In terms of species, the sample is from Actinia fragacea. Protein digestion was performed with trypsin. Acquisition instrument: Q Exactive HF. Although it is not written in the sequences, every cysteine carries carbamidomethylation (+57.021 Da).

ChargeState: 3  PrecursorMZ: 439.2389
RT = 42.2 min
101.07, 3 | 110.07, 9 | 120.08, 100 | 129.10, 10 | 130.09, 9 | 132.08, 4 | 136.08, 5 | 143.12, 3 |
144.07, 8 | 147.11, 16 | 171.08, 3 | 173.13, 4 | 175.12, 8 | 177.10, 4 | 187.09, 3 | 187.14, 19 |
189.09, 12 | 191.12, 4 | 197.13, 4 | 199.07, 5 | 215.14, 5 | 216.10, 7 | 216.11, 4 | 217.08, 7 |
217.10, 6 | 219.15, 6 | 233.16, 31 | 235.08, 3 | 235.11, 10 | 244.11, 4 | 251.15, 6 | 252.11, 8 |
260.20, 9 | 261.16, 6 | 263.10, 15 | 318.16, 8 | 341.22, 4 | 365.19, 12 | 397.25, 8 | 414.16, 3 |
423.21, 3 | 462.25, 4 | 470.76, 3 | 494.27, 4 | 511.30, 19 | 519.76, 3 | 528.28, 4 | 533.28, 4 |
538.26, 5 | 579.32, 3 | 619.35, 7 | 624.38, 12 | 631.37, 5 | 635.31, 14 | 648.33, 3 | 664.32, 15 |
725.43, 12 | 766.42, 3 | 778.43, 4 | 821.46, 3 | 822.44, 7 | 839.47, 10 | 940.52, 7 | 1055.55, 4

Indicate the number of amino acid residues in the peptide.
11 residues long.

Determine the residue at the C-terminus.
Lysine [K].

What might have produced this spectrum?
LFDTNTLNHLK 99%

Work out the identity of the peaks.
120.08 immonium F, 233.16 a2, 187.14 internal TL-CO, 511.30 y4, 147.11 y1, 263.10 internal FD, 189.09 internal DT-CO, 624.38 y5, 725.43 y6, 365.19 internal LNH, 839.47 y7, 235.11 internal FD-CO, 129.10 y1-H2O, 110.07 immonium H, 130.09 y1-NH3, 260.20 y2, 397.25 y3, 252.11 internal NH, 217.08 internal DT, 940.52 y8, 822.44 y7-NH3, 216.10 internal TN, 261.16 b2, 251.15 internal HL, 215.14 internal TL, 199.07 internal DT-H2O, 1055.55 y9, 462.25 y8-NH3++, 197.13 internal TL-H2O, 528.28 y9++, 494.27 y4-NH3, 519.76 y9-NH3++, 821.46 y7-H2O, 470.76 y8++

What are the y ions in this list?
y1, y2, y3, y4, y5, y6, y7, y8 and y9.

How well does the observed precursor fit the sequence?
The error is +1.3 ppm, given a calculated m/z of 439.2383.

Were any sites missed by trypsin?
None.

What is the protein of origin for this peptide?
Eukaryotic translation initiation factor 3 subunit I (LOC116295922, A0A6P8I4L7, Actinia tenebrosa), residues 211 to 221.